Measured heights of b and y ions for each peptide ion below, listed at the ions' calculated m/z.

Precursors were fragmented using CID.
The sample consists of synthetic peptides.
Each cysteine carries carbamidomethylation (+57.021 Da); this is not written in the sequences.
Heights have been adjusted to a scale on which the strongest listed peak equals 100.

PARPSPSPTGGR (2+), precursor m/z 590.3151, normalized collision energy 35
169.097|1% b2
175.119|2% y1
232.140|1% y2
287.651|1% y6(2+)
289.162|1% y3
303.672|1% b6(2+)
325.198|26% b3
336.177|1% y7(2+)
347.188|1% b7(2+)
390.210|1% y4
422.251|1% b4
428.220|2% y9(2+)
446.238|1% b9(2+)
474.749|2% b10(2+)
487.262|6% y5
503.259|1% b11(2+)
506.270|7% y10(2+)
509.283|3% b5
541.789|4% y11(2+)
574.294|4% y6
606.336|1% b6
671.347|11% y7
693.368|12% b7
758.379|4% y8
790.421|1% b8
855.432|100% y9
891.468|4% b9
948.490|3% b10
1005.511|9% b11
1082.570|1% y11

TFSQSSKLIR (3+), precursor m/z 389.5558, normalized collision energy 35
175.119|1% y1
201.147|1% y3(2+)
249.123|9% b2
265.195|1% y4(2+)
288.203|1% y2
308.711|1% y5(2+)
336.155|1% b3
352.227|1% y6(2+)
383.690|36% b7(2+)
401.287|1% y3
416.256|1% y7(2+)
440.232|1% b8(2+)
459.772|100% y8(2+)
464.214|1% b4
496.774|1% b9(2+)
529.382|1% y4
533.306|10% y9(2+)
551.246|1% b5
616.414|1% y5
638.278|1% b6
703.446|1% y6
766.373|1% b7
831.505|1% y7
879.457|1% b8

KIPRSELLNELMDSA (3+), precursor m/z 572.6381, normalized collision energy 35
170.123|1% b3(2+)
177.087|4% y2
242.186|1% b2
248.174|1% b4(2+)
291.690|1% b5(2+)
292.114|5% y3
339.239|1% b3
356.211|1% b6(2+)
412.753|2% b7(2+)
423.154|5% y4
469.295|5% b8(2+)
495.340|1% b4
526.317|6% b9(2+)
536.238|4% y5
582.372|1% b5
590.838|16% b10(2+)
647.380|38% b11(2+)
665.281|2% y6
689.338|1% y12(2+)
711.415|1% b6
712.900|100% b12(2+)
737.864|4% y13(2+)
770.414|88% b13(2+)
779.324|4% y7
794.406|1% y14(2+)
813.930|52% b14(2+)
824.499|1% b7
892.408|1% y8
937.583|1% b8
1005.492|1% y9
1051.626|1% b9
1134.535|1% y10
1180.668|1% b10

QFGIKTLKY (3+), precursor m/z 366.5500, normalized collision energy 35
182.081|8% y1
212.134|1% y3(2+)
262.658|21% y4(2+)
276.134|4% b2
287.671|3% b5(2+)
310.176|5% y2
326.705|46% y5(2+)
338.195|1% b6(2+)
383.247|6% y6(2+)
394.737|1% b7(2+)
411.758|100% y7(2+)
423.260|10% y3
446.240|3% b4
458.784|8% b8(2+)
485.292|9% y8(2+)
524.308|13% y4
574.335|4% b5
652.403|1% y5
788.466|1% b7

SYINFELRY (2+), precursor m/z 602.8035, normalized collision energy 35
182.081|11% y1
251.103|37% b2
338.182|34% y2
364.187|19% b3
364.192|19% y5(2+)
421.214|1% y6(2+)
451.266|24% y3
477.756|42% y7(2+)
478.230|42% b4
512.267|100% b8(2+)
559.287|3% y8(2+)
580.309|46% y4
625.298|16% b5
727.377|31% y5
754.341|10% b6
841.420|75% y6
867.425|12% b7
954.504|61% y7
1023.526|61% b8
1117.568|1% y8

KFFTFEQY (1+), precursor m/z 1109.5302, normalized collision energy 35
310.140|1% y2
423.239|3% b3
439.182|1% y3
524.287|5% b4
586.251|3% y4
671.355|22% b5
687.298|4% y5
800.398|42% b6
834.367|9% y6
928.456|100% b7
981.435|10% y7

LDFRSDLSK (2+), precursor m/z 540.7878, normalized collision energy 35
229.118|1% b2
231.632|1% y4(2+)
234.145|2% y2
275.148|1% y5(2+)
310.164|1% b5(2+)
347.229|9% y3
353.198|1% y6(2+)
367.677|2% b6(2+)
376.187|1% b3
424.219|1% b7(2+)
426.732|100% y7(2+)
462.256|1% y4
484.246|3% y8(2+)
532.288|22% b4
549.288|1% y5
619.320|2% b5
705.389|1% y6
734.347|14% b6
847.431|5% b7
852.457|1% y7
934.463|13% b8
967.484|1% y8